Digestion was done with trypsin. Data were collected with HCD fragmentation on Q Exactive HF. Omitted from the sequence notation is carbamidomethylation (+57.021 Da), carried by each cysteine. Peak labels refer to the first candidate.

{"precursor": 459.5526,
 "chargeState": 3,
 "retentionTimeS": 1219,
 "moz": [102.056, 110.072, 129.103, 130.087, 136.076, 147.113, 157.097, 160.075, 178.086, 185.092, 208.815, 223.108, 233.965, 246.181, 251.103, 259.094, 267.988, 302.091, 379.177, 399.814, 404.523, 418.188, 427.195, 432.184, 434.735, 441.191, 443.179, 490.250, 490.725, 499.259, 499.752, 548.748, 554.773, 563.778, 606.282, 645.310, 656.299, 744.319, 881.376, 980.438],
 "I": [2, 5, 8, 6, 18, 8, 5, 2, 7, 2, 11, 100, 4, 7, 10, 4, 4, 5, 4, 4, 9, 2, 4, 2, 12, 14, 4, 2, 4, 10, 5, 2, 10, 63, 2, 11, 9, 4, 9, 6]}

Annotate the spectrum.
[(147.11, "y1"), (246.18, "y2"), (434.74, "y7++"), (499.26, "y8++"), (563.78, "y9++"), (645.31, "y10++"), (251.10, "b2"), (129.10, "y1-H2O"), (130.09, "y1-NH3"), (490.25, "y8-H2O++"), (554.77, "y9-H2O++"), (223.11, "a2"), (259.09, "EE internal"), (102.06, "Imm-E"), (110.07, "Imm-H"), (136.08, "Imm-Y")]

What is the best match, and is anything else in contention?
{"SYEEAREEHVK": "99%"}